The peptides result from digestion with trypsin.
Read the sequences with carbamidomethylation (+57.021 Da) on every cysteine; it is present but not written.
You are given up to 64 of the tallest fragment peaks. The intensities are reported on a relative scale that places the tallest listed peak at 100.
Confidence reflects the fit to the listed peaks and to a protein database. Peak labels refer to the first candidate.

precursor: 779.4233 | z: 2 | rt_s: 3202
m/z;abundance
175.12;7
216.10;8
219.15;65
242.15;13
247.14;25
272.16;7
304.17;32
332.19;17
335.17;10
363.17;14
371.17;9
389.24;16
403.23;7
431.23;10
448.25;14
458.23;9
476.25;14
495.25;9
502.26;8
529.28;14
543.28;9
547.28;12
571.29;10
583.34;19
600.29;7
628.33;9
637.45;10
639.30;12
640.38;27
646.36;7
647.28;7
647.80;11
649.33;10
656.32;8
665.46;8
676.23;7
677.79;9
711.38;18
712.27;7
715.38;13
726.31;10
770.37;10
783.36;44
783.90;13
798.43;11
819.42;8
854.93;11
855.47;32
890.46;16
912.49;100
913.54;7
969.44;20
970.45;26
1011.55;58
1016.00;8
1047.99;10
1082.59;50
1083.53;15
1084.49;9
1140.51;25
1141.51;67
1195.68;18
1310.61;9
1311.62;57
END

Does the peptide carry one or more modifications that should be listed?
No, none to report.

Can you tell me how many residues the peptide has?
Residues: 17.

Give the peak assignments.
y(1) +R 175.12
y(6) 640.38
y(9) +GSA 855.47
y(10) +G 912.49
y(11) +V 1011.55
y(12) +A 1082.59
y(13) +L 1195.68
b(5) 476.25
b(6) +A 547.28
b(7) +V 646.36
b(6)-H2O 529.28
int(AFLA) 403.23

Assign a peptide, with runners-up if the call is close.
GSAFLAVGGSAGPPLTR
Chance of being right: 99%
Lower-ranked matches: -